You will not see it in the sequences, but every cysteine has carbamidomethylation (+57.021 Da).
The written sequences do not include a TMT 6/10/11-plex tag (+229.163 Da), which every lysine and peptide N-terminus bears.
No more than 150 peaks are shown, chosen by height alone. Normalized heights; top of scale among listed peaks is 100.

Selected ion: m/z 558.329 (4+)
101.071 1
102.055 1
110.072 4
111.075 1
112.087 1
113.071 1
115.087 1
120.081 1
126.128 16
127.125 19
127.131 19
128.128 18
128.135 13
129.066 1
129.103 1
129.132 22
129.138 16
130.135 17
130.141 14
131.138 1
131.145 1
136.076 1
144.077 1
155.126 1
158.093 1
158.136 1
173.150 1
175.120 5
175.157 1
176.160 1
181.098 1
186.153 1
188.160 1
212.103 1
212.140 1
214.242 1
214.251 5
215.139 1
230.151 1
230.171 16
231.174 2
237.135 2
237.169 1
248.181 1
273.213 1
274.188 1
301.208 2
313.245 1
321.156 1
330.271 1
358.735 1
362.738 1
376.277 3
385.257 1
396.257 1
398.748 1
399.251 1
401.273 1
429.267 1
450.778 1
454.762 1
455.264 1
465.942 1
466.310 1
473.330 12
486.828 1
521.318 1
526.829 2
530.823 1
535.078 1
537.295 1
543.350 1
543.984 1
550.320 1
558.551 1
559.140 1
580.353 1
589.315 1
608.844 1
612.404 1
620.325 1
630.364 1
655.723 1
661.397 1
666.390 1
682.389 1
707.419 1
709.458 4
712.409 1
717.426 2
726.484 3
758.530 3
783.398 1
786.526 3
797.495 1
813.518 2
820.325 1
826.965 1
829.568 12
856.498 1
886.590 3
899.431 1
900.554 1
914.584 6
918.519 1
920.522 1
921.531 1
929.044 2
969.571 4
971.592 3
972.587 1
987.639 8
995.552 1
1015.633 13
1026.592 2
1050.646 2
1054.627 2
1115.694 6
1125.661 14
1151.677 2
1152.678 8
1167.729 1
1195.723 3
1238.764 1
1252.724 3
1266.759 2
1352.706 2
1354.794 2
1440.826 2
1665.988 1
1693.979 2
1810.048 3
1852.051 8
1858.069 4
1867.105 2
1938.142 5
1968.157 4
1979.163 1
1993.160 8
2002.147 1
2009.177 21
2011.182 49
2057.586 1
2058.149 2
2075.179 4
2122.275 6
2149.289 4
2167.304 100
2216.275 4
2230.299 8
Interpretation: AQKQTPM(+15.99)ASSPRPK
Confidence: probable
Other contenders: none in contention
Mods: oxidation on M7 | Calculated monoisotopic mass: 2229.2872 Da | Share of listed intensity explained: 44% | From protein: Heterochromatin protein 1-binding protein 3 (HP1BP3, Q5SSJ5) | Protein's organism: Homo sapiens | Stretches of unproven order: P6-M7, P11-R12
Matched peaks: y1 (376.277), y2 (473.330), y2²⁺ (237.169), y4 (726.484), y5 (813.518), y6 (900.554), y6²⁺ (450.778), y7 (971.592), b1 (301.208), b2 (429.267), b3 (786.526), b4 (914.584), b5 (1015.633), b7²⁺ (630.364), y3-NH3 (612.404), y4-NH3 (709.458), y5-NH3²⁺ (398.748), y8-CH4SO (1054.627), y9-CH4SO (1151.677), y10-CH4SO (1252.724), b3-NH3²⁺ (385.257), b7-CH4SO (1195.723), b8-CH4SO (1266.759), b10-CH4SO (1440.826), b12-CH4SO (1693.979), a1 (273.213), a2 (401.273), a3 (758.530), a4 (886.590), a5 (987.639), precursor (2230.299), imm. Q (101.071), imm. R-NH3 (112.087), cleaved tag (230.171), tag reporter (126.128), tag reporter (127.125), tag reporter (127.131), tag reporter (128.128), tag reporter (128.135), tag reporter (129.132), tag reporter (129.138), tag reporter (130.135), tag reporter (130.141), tag reporter (131.138), tag reporter (131.145), cleaved tag isotope (231.174), y7 isotope (972.587)

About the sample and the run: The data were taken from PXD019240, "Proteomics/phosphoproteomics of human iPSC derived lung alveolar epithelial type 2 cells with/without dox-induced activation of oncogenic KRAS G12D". The specimen is from Homo sapiens. Sample details: strain: iPSC line with NKX2-1 GFP and SFTPC tdTomato reporters; material: iPSC-derived alveolar epithelial type 2 cells; genotype: doxycycline-inducible KRAS G12D in AAVS1; extract: whole proteome; tmt mix: doxycycline vs vehicle. Protease used: trypsin. The instrument in this experiment was Q Exactive HF-X. Where isotope peaks gave a fragment's charge, it was converted to its singly charged m/z.